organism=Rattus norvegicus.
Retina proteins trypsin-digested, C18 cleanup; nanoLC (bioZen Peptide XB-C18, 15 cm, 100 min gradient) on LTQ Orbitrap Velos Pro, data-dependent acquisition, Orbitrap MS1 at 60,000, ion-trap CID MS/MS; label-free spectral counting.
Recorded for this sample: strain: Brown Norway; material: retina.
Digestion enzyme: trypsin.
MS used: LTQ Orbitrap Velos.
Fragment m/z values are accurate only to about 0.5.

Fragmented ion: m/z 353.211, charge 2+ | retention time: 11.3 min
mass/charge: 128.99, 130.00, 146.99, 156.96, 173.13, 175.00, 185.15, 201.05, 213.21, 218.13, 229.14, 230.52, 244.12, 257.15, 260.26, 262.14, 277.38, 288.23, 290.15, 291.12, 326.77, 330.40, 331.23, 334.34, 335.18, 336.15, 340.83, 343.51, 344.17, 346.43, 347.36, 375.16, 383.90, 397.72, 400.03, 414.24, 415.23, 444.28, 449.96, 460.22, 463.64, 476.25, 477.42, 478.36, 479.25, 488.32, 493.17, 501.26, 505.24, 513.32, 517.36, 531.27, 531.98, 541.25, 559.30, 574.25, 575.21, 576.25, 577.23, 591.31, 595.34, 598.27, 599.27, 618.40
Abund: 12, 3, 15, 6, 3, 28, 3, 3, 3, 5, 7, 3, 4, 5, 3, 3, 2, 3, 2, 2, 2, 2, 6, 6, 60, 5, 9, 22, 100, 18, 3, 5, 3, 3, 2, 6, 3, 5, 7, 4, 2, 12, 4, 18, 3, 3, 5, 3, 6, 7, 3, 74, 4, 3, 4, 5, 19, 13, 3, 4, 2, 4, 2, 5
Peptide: SSSLLAK - 0.99
PTMs: none | Calculated mass: 704.4069 Da | Intensity explained: 48% | Bonds covered: 6 of 6 | Neutral mass: 704.407 Da | Stretches of unproven order: none
Ion assignments: 344.17 (precursor-H2O^2) | 531.27 (y5) | 175.00 (b2) | 146.99 (a2 or y1) | 128.99 (y1-H2O) | 513.32 (y5-H2O) | 331.23 (y3) | 444.28 (y4) | 375.16 (b4) | 618.40 (y6) | 218.13 (y2) | 244.12 (b3-H2O) | 559.30 (b6) | 201.05 (y2-NH3) | 541.25 (b6-H2O) | 488.32 (b5) | 262.14 (b3)